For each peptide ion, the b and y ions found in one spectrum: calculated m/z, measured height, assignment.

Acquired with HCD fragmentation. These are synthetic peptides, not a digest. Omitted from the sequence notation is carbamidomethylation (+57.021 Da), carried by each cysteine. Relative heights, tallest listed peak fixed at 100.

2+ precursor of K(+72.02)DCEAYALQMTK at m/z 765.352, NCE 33
(147.113, 90) <y1>
(248.160, 53) <y2>
(316.150, 100) <b2>
(379.201, 70) <y3>
(507.260, 57) <y4>
(620.344, 50) <y5>
(691.381, 83) <y6>
(854.444, 77) <y7>
(925.481, 77) <y8>
(1054.524, 47) <y9>

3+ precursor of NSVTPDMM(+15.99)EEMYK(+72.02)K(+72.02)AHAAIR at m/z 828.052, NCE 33
(175.119, 62) <y1>
(202.082, 91) <b2>
(284.172, 10) <y5^2>
(288.203, 22) <y2>
(301.151, 90) <b3>
(319.690, 4) <y6^2>
(359.240, 40) <y3>
(402.198, 41) <b4>
(419.748, 5) <y7^2>
(430.277, 69) <y4>
(519.806, 11) <y8^2>
(567.336, 78) <y5>
(601.338, 14) <y9^2>
(638.373, 100) <y6>
(666.858, 17) <y10^2>
(731.380, 10) <y11^2>
(795.901, 21) <y12^2>
(838.489, 96) <y7>
(869.419, 18) <y13^2>
(934.939, 25) <y14^2>
(992.452, 21) <y15^2>
(1038.605, 75) <y8>
(1040.979, 88) <y16^2>
(1091.502, 34) <y17^2>
(1201.669, 88) <y9>
(1332.709, 58) <y10>
(1461.752, 43) <y11>
(1590.794, 36) <y12>
(1737.830, 4) <y13>

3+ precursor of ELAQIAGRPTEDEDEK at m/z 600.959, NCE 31
(147.113, 31) <y1>
(243.134, 29) <b2>
(276.155, 53) <y2>
(391.182, 10) <y3>
(442.230, 4) <b4>
(481.701, 1) <y8^2>
(519.291, 1) <b10^2>
(520.225, 15) <y4>
(555.314, 2) <b5>
(559.752, 1) <y9^2>
(583.812, 1) <b11^2>
(588.262, 34) <y10^2>
(623.781, 100) <y11^2>
(635.252, 4) <y5>
(680.323, 88) <y12^2>
(744.352, 23) <y13^2>
(763.360, 4) <b14^2>
(764.294, 2) <y6>
(779.871, 50) <y14^2>
(836.413, 2) <y15^2>
(962.395, 11) <y8>
(1175.517, 2) <y10>
(1246.555, 2) <y11>
(1359.639, 2) <y12>
(1525.713, 1) <b14>

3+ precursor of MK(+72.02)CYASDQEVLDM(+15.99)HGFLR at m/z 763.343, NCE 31
(175.119, 49) <y1>
(288.203, 27) <y2>
(332.164, 100) <b2>
(388.697, 8) <y6^2>
(435.271, 18) <y3>
(446.211, 8) <y7^2>
(464.681, 2) <b7^2>
(492.293, 38) <y4>
(502.753, 6) <y8^2>
(552.287, 13) <y9^2>
(616.808, 7) <y10^2>
(629.352, 39) <y5>
(655.258, 1) <b4>
(680.838, 8) <y11^2>
(738.351, 13) <y12^2>
(756.821, 9) <b12^2>
(776.387, 18) <y6>
(781.867, 7) <y13^2>
(817.386, 34) <y14^2>
(891.414, 38) <y7>
(898.917, 10) <y15^2>
(1004.498, 40) <y8>
(1103.567, 19) <y9>
(1232.609, 9) <y10>
(1360.668, 5) <y11>
(1475.695, 4) <y12>
(1562.727, 2) <y13>
(1633.764, 3) <y14>

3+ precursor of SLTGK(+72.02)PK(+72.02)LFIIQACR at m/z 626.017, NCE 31
(175.119, 73) <y1>
(201.123, 100) <b2>
(302.171, 15) <b3>
(328.684, 7) <b6^2>
(359.193, 29) <b4>
(428.742, 20) <b7^2>
(485.284, 3) <b8^2>
(510.787, 4) <y8^2>
(534.245, 7) <y4>
(558.819, 7) <b9^2>
(559.309, 84) <b5>
(656.361, 24) <b6>
(856.477, 20) <b7>
(969.562, 40) <b8>
(1116.630, 16) <b9>
(1229.714, 4) <b10>